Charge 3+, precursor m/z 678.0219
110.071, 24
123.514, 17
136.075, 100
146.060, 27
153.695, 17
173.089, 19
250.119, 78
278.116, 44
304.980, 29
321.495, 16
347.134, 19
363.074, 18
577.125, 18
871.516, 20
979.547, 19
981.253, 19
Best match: NYSLYEGLIAHLEPAVSR (0.60)
Observed mass: 2031.044 Da
Identified fragments: 110.07 immonium H, 136.08 immonium Y, 250.12 a2, 278.12 b2, 347.13 b3-H2O, 979.55 y9

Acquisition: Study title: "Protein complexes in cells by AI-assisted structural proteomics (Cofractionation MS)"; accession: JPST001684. Taxonomy: Bacillus subtilis subsp. subtilis str. 168. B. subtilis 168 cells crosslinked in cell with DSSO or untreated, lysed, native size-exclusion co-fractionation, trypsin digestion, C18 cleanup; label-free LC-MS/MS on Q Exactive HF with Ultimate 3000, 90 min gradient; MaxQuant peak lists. Protease: trypsin.